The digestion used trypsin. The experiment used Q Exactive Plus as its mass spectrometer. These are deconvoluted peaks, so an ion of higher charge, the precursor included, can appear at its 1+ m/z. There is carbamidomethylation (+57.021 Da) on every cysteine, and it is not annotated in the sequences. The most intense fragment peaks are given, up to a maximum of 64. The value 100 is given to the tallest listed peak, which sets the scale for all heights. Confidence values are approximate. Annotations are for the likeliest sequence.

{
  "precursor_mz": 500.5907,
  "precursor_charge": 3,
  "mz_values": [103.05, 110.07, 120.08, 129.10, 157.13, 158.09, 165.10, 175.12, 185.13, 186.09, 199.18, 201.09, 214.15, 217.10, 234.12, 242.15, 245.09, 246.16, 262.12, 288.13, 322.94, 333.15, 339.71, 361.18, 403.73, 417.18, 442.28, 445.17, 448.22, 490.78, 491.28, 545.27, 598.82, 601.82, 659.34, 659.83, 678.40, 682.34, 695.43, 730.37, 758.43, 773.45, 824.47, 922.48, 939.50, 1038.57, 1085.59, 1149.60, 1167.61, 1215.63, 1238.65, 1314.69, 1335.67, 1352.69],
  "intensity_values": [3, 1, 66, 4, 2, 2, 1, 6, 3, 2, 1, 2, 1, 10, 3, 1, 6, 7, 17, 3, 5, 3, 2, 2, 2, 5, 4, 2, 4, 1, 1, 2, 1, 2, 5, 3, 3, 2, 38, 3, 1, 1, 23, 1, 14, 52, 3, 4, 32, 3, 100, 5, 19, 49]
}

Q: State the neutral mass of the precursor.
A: Computed: 1498.750 Da. Method: (m/z − 1.00728) × 3.

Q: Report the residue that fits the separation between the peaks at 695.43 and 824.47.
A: Gap of 129.04 observed, consistent with residue mass 129.04 for glutamate (E).

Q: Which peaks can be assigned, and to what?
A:
- 175.12: y1 +R
- 442.28: y4 +PGL
- 695.43: y6 +PR
- 824.47: y7 +E
- 939.50: y8 +D
- 1038.57: y9 +V
- 1167.61: y10 +E
- 1238.65: y11 +A
- 1352.69: y12 +N
- 262.12: b2 +FN
- 333.15: b3 +A
- 158.09: y1-NH3
- 678.40: y6-NH3
- 339.71: y6-NH3(2+)
- 403.73: y7-H2O(2+)
- 922.48: y8-NH3
- 1149.60: y10-H2O
- 1335.67: y12-NH3
- 245.09: b2-NH3
- 445.17: b4-NH3
- 234.12: a2
- 186.09: int NA
- 201.09: int AE
- 120.08: imm. F

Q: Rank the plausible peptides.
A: FNAEVDEPRPGLR
Confidence in the match: confident, 99%
Runners-up: none

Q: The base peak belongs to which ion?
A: m/z 1238.65 = y11; the last 11 residues (AEVDEPRPGLR), charge 1+.

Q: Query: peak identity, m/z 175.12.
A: m/z 175.12 is assigned as y1, that is, the last residue (R), charge 1+.